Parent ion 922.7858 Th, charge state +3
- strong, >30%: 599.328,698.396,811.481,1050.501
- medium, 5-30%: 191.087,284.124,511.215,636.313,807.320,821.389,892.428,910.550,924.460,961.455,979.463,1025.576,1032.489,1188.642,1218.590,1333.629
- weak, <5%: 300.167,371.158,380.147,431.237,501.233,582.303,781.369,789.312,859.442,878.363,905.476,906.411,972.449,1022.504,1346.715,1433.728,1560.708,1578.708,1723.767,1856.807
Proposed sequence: AADGALHGGAASAPADSGTYDVIVPAGGAAR [very strong, 99%]
Elemental formula: C117H184N36O42; Matched intensity: 86%; Protein: Molybdopterin-guanine dinucleotide biosynthesis protein MobA (SRIMR7_20010, A0ABY3Z2A3); Protein positions: 14-44
Peaks accounted for:
| m/z | ion |
|---|---|
| 599.328 | y(7) |
| 811.481 | y(9) |
| 698.396 | y(8) |
| 1050.501 | b(13) |
| 1025.576 | y(11) |
| 1032.489 | b(13)-H2O |
| 910.550 | y(10) |
| 1188.642 | y(12) |
| 979.463 | b(12) |
| 284.124 | int. PAD |
| 892.428 | b(11) |
| 821.389 | b(10) |
| 961.455 | b(12)-H2O |
| 1218.590 | b(15) |
| 636.313 | b(7) |
| 1333.629 | b(16) |
| 300.167 | y(7)^2+ |
| 1723.767 | b(20)-H2O |
| 1346.715 | y(14) |
| 1856.807 | b(21) |
| 1022.504 | a(13) |
| 431.237 | y(5) |
| 582.303 | y(7)-NH3 |
| 1560.708 | b(19)-H2O |
| 371.158 | int. PADS |
| 380.147 | int. TYD |
| 1578.708 | b(19) |

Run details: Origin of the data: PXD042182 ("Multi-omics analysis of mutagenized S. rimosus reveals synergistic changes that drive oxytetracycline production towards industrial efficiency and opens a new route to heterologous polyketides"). Sample from Streptomyces rimosus subsp. rimosus. Experimental condition: material: cells. Protease used: trypsin. Spectrometer: Q Exactive HF. The software merged each recognised isotope cluster into one peak at charge 1.